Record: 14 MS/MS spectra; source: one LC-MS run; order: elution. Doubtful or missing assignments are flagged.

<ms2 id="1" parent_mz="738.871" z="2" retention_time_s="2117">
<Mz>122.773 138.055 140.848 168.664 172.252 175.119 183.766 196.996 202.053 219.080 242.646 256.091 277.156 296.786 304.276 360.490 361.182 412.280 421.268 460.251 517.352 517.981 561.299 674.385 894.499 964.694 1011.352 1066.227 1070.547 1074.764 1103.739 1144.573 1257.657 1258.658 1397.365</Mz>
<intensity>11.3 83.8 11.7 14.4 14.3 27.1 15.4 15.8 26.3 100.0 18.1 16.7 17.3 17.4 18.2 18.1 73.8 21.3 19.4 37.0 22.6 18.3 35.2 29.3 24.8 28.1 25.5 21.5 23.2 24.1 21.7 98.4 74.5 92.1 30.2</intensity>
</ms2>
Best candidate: AM(ox)LGGQNNLTVADR as its M+1 isotope (99%)
Molecular formula: C59H102N20O22S
Organism: Candidatus Thiodictyon
What each peak is:
175.119 → y1
219.080 → b2
361.182 → y3
460.251 → y4
561.299 → y5
674.385 → y6
1144.573 → y11
1257.657 → y12
1258.658 → y12+i

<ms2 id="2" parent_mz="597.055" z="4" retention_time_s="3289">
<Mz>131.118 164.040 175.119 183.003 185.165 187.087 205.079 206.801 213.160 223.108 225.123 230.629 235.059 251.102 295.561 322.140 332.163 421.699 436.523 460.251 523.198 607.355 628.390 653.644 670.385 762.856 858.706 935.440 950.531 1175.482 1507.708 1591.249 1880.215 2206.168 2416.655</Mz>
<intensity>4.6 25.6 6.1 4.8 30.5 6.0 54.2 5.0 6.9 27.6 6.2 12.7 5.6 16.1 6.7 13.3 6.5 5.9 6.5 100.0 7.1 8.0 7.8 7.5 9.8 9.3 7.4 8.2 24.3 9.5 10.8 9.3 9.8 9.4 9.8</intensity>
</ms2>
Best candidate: LVSYAVAGVPHETM(ox)GEGPIPSTR as its M+1 isotope (60%)
What each peak is:
175.119 → y1
185.165 → a2
213.160 → b2
230.629 → y4^2
322.140 → int SYA
460.251 → y4
670.385 → y6
762.856 → y14^2

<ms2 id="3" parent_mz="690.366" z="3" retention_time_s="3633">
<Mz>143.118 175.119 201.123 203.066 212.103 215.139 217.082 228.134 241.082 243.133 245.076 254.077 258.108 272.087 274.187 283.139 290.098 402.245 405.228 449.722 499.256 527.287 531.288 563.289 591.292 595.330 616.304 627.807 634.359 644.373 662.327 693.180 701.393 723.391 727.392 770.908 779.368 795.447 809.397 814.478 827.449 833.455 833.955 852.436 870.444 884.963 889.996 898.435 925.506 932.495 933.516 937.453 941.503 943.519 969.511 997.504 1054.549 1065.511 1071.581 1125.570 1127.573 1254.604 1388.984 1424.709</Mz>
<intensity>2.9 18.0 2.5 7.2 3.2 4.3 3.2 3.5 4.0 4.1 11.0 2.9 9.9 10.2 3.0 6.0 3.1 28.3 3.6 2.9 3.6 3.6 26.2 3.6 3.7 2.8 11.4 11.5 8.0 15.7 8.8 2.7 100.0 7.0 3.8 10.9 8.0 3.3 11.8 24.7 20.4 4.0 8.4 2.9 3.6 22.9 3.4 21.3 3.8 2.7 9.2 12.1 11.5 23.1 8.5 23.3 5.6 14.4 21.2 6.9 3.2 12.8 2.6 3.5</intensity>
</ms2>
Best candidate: DSSLGRPNAVQELGIEGAVR as its M+1 isotope (99%)
Molecular formula: C86H146N28O31
Organism: Candidatus Thiodictyon
What each peak is:
175.119 → y1
201.123 → int SL
203.066 → b2
212.103 → int PN
215.139 → int EL-CO
228.134 → int VQ
243.133 → int EL
258.108 → int QE
272.087 → b3-H2O
274.187 → y2
283.139 → int PNA
290.098 → b3
402.245 → y4
449.722 → b9^2
499.256 → b10^2
527.287 → y10-H2O^2
531.288 → y5
563.289 → b11^2
616.304 → b6
627.807 → b12^2
644.373 → y6
701.393 → y7
809.397 → b8-H2O
814.478 → y8
833.455 → y16^2
833.955 → y16^2+i
870.444 → a9
889.996 → y17^2
898.435 → b9
925.506 → y9-H2O
933.516 → y18^2
943.519 → y9
969.511 → a10
997.504 → b10
1054.549 → y10-NH3
1071.581 → y10
1125.570 → b11
1254.604 → b12
1424.709 → b14

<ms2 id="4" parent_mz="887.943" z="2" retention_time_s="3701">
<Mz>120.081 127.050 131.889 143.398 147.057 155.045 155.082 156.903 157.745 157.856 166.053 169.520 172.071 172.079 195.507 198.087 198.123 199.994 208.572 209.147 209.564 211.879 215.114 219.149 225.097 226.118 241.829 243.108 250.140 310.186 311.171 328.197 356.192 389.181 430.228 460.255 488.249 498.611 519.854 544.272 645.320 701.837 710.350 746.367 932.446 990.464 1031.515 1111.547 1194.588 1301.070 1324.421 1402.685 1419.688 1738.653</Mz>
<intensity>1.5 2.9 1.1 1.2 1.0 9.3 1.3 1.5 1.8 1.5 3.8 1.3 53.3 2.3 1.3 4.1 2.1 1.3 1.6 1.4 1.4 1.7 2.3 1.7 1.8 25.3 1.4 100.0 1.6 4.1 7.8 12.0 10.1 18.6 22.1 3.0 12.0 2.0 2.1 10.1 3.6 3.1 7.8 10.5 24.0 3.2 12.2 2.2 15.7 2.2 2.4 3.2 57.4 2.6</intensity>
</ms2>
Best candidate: GNAIPQYVWTTNPGEK (99%)
Molecular formula: C80H119N21O25
Organism: Candidatus Thiodictyon
What each peak is:
155.045 → b2-NH3
155.082 → int PG
172.071 → b2
198.123 → int PQ-CO
215.114 → a3
225.097 → b3-H2O
226.118 → int PQ
243.108 → b3
328.197 → a4
356.192 → b4
389.181 → int PQY
430.228 → y4
488.249 → int PQYV
544.272 → y5
645.320 → y6
701.837 → y12-NH3^2
710.350 → y12^2
746.367 → y7
932.446 → y8
1031.515 → y9
1194.588 → y10
1419.688 → y12

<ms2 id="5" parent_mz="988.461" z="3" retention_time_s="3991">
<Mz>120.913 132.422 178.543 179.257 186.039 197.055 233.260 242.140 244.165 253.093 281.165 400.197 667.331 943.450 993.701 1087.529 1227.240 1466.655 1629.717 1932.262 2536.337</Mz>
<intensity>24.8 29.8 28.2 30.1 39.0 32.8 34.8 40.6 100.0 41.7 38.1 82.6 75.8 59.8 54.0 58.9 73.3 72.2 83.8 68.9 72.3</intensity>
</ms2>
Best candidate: VYHDQTEPLIHYYSSWAEQGGEGAPK as its M+1 isotope (60%)
What each peak is:
244.165 → y2
253.093 → int HD
400.197 → b3
667.331 → b11^2
943.450 → y10
1466.655 → y14
1629.717 → y15

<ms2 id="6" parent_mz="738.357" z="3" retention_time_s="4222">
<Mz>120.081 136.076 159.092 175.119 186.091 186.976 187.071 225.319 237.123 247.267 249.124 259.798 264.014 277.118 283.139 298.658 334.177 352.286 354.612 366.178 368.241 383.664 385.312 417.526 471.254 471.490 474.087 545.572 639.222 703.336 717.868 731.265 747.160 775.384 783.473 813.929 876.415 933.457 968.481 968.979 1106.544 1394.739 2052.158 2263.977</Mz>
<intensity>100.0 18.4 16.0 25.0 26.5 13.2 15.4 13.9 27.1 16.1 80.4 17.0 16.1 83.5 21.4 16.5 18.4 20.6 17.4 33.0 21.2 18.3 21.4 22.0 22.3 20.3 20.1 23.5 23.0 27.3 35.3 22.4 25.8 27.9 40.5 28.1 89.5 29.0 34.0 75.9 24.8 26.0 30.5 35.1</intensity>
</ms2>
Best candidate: FEALSDDGLYEGDGGELRIR as its M+1 isotope (90%)
Molecular formula: C95H146N26O35
Organism: Candidatus Thiodictyon
What each peak is:
120.081 → imm. F
136.076 → imm. Y
175.119 → y1
249.124 → a2
277.118 → b2
334.177 → int GLY
717.868 → y13^2
775.384 → y14^2
876.415 → y16^2
968.481 → y18^2
968.979 → y18^2+i

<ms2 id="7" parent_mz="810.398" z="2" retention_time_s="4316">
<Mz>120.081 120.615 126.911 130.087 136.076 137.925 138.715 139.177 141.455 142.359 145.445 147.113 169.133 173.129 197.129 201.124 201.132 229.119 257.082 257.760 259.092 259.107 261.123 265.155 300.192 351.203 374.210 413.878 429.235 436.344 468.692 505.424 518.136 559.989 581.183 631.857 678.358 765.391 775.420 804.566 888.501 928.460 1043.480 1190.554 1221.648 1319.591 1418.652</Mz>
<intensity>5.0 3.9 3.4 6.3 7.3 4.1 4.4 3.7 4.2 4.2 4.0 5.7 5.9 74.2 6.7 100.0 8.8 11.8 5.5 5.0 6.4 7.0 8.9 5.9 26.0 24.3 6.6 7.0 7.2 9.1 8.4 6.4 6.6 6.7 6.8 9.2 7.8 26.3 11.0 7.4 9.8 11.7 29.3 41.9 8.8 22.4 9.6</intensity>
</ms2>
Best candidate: SIVEFDYSNNVGFK as its M+1 isotope (90%)
Molecular formula: C74H107N17O24
Organism: Candidatus Thiodictyon
What each peak is:
120.081 → imm. F
130.087 → y1-NH3
136.076 → imm. Y
147.113 → y1
173.129 → a2
201.124 → b2
229.119 → int VE
300.192 → b3
351.203 → y3
429.235 → b4
678.358 → y6
765.391 → y7
928.460 → y8
1043.480 → y9
1190.554 → y10
1319.591 → y11
1418.652 → y12

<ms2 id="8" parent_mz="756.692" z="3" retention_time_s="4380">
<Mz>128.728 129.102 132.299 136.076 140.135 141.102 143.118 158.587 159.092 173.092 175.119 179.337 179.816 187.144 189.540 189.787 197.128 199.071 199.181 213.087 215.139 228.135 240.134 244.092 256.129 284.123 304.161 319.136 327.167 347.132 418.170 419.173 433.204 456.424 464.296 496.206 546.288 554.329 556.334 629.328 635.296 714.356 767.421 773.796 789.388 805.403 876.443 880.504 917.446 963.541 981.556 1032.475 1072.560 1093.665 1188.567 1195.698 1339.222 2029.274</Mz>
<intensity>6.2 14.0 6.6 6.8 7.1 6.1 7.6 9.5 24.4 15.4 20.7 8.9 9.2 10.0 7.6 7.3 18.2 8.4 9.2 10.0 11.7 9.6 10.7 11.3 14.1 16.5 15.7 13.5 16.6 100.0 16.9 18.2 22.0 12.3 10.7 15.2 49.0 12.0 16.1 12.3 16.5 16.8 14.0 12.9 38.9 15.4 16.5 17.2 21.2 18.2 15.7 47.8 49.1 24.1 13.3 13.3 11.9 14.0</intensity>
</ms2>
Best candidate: TATAPDAPDPAAGVDQGWLEER as its M+1 isotope (90%)
Molecular formula: C97H147N27O36
Organism: Candidatus Thiodictyon
What each peak is:
159.092 → imm. W
173.092 → b2
175.119 → y1
228.135 → int AGV
240.134 → int PAA
256.129 → b3-H2O
284.123 → int APD
304.161 → y2
327.167 → b4-H2O
433.204 → y3
496.206 → int PDAPD
546.288 → y4
714.356 → y13^2
789.388 → y6
917.446 → y7
1032.475 → y8
1188.567 → y10

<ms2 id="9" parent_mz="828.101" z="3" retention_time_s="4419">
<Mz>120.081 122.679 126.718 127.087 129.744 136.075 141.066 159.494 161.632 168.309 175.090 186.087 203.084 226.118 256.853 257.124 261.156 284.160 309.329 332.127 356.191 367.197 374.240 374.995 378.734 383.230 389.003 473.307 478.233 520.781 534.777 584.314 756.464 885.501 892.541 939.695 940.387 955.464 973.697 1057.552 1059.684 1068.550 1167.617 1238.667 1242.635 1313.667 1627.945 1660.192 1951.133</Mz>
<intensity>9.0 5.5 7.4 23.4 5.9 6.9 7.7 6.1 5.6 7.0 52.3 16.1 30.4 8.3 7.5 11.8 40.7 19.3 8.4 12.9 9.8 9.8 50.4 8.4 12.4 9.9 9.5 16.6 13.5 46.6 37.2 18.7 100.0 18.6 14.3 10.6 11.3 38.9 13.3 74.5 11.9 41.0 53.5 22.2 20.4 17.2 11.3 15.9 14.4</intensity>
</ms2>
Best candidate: AMEEPLRQIVANAGDEPSVVLNK as its M+2 isotope (99%)
Molecular formula: C106H178N30O36S
Organism: Candidatus Thiodictyon
What each peak is:
175.090 → a2
186.087 → int AN
203.084 → b2
257.124 → int ANA
261.156 → y2
284.160 → int PSV
332.127 → b3
356.191 → int VANA
374.240 → y3
378.734 → y7^2
383.230 → int PSVV
473.307 → y4
478.233 → b8^2
534.777 → b9^2
584.314 → b10^2
756.464 → y7
885.501 → y8
955.464 → b8
1057.552 → y10
1068.550 → b9
1167.617 → b10
1242.635 → y12
1313.667 → y13

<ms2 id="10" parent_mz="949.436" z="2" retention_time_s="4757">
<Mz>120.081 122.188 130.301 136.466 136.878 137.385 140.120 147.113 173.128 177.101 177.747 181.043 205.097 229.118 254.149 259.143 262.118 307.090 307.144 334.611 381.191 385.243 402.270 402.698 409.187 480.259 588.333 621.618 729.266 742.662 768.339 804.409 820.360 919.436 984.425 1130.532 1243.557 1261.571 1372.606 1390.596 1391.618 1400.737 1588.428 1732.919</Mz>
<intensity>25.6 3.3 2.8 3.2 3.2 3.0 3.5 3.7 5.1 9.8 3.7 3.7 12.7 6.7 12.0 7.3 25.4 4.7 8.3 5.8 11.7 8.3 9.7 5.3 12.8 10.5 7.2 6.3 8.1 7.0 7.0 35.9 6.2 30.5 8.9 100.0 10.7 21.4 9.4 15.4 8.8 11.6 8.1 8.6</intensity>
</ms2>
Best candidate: GFGFVEMPNN(deam)SEADAAIK (98%)
Molecular formula: C83H124N20O29S
Organism: Candidatus Thiodictyon
What each peak is:
120.081 → imm. F
147.113 → y1
177.101 → a2
205.097 → b2
229.118 → int VE
262.118 → b3
381.191 → a4
385.243 → y4-NH3
402.270 → y4
409.187 → b4
588.333 → y6
768.339 → b7
804.409 → y8
919.436 → y9
1130.532 → y11
1243.557 → y12-H2O
1261.571 → y12
1372.606 → y13-H2O

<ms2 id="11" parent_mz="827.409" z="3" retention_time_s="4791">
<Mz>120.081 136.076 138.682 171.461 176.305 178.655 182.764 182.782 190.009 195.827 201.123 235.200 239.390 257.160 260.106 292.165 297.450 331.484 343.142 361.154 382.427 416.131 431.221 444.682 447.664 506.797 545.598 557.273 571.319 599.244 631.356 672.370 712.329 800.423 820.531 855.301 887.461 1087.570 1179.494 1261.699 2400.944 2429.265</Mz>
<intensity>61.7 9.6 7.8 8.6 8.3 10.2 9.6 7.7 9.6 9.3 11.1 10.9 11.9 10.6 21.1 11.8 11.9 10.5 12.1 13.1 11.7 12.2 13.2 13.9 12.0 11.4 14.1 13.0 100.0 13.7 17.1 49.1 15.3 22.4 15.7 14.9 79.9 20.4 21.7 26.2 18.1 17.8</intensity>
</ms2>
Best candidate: MQTLEQDGEFLVTVSQTPAQQK as its M+2 isotope (75%); MQTLEQ(deam)DGEFLVTVSQTPAQQK as its M+1 isotope (10%)
Organism: Candidatus Thiodictyon
What each peak is, assuming the first:
120.081 → imm. F
201.123 → int VT
257.160 → y2-H2O
260.106 → b2
343.142 → b3-H2O
361.154 → b3
571.319 → y5
672.370 → y6
800.423 → y7
887.461 → y8
1087.570 → y10
1179.494 → b10

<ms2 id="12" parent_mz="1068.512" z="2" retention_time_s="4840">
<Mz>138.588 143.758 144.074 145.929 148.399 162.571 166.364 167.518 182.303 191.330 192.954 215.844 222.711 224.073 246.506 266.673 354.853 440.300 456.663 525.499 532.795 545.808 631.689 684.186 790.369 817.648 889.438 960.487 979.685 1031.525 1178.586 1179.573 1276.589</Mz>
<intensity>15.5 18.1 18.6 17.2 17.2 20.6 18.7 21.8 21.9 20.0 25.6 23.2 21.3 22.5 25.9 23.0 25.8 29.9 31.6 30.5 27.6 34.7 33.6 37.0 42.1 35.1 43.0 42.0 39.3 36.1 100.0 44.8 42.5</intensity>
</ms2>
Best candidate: AAGEPVETMAFAAVVEDNGTR as its M+1 isotope (90%)
Molecular formula: C90H143N25O33S
Organism: Candidatus Thiodictyon
What each peak is:
790.369 → y7
889.438 → y8
960.487 → y9
1031.525 → y10
1178.586 → y11

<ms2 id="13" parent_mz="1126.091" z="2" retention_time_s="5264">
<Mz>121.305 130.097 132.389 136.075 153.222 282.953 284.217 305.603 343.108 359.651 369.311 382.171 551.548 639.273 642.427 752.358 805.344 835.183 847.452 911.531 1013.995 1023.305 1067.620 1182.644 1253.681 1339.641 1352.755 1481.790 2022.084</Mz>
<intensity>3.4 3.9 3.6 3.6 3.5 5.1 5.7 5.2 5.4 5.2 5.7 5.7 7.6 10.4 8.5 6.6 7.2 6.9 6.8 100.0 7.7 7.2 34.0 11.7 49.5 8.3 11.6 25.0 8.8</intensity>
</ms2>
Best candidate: LNGNEQIEVADGVPGDILAVAR as its M+1 isotope (90%)
Molecular formula: C96H160N28O34
Organism: Candidatus Thiodictyon
What each peak is:
382.171 → b4-NH3
639.273 → b6-NH3
642.427 → y6
752.358 → b7-NH3
911.531 → y9
1067.620 → y11
1182.644 → y12
1253.681 → y13
1339.641 → b13
1352.755 → y14
1481.790 → y15

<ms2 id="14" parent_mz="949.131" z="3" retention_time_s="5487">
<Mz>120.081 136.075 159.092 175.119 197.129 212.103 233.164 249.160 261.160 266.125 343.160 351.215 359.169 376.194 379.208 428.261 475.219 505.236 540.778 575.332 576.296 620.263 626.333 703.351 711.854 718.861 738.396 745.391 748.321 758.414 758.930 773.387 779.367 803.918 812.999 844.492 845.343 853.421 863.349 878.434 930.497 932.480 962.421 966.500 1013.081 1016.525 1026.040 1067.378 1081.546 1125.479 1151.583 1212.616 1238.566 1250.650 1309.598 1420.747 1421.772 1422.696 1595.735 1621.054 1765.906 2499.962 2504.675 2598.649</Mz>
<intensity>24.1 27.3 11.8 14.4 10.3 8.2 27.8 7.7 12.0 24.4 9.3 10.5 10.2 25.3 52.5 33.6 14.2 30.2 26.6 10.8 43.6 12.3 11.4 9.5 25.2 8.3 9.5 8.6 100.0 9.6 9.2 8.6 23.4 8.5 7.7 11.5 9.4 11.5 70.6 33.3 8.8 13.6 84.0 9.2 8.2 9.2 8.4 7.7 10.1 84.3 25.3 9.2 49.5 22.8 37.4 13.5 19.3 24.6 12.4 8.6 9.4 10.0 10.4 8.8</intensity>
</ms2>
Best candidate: AHGIPVYDLNAVGDLALYVDGADESNR as its M+1 isotope (99%)
Molecular formula: C124H190N34O43
Organism: Candidatus Thiodictyon
What each peak is:
136.075 → imm. Y
175.119 → y1
197.129 → int PV
266.125 → b3
343.160 → int DLN
351.215 → a4
359.169 → y3-NH3
376.194 → y3
379.208 → b4
475.219 → int PVYD
505.236 → y4
540.778 → b10^2
575.332 → b6
576.296 → b11^2
620.263 → y5
711.854 → b14^2
738.396 → b7
748.321 → y7
803.918 → b16^2
845.343 → y8-H2O
853.421 → b8
863.349 → y8
962.421 → y9
966.500 → b9
1125.479 → y10
1151.583 → b11
1238.566 → y11
1250.650 → b12
1309.598 → y12
1422.696 → b14

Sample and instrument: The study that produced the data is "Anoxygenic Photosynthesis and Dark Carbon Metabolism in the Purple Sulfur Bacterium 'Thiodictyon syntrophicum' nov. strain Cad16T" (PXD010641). The biological material was derived from Candidatus Thiodictyon syntrophicum str. Cad16. Conditions of this sample: strain: Cad16T; genome: GCA_002813775.1; material: cells from in situ dialysis bag culture; medium: autotrophic Pfennig's medium II; setting: Lake Cadagno chemocline, in situ. Protease used: trypsin. The measurements used Q Exactive as the mass spectrometer and HCD for fragmentation.